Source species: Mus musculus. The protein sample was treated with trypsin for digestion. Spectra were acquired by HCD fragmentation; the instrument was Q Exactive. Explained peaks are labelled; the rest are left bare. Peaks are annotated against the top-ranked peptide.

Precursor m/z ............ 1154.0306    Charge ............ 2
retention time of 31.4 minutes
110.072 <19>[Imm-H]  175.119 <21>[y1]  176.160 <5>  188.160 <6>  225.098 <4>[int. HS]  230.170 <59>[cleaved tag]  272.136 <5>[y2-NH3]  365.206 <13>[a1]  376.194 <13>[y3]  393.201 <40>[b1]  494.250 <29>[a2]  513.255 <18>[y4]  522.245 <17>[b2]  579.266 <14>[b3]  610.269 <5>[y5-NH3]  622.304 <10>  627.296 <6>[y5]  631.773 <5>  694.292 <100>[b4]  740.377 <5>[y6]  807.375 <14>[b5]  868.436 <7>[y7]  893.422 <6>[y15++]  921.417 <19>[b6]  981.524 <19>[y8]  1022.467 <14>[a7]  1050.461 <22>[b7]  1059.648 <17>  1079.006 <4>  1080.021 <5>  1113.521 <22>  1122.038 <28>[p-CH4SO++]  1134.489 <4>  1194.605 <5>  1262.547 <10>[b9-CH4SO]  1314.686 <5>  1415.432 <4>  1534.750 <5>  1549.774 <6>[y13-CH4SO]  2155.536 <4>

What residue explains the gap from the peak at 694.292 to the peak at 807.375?
The spacing of 113.083 matches leucine or isoleucine (L/I), whose residue mass is 113.084.

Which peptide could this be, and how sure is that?
[+229.1629]-M[+31.9898]EGDLNEM[+15.9949]EIQLNHSNR (confidence 0.90)

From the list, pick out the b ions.
b1, b2, b3, b4, b5, b6 and b7.

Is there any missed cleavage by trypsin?
Missed sites: 0.

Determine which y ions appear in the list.
y1, y3, y4, y5, y6, y7, y8 and y15.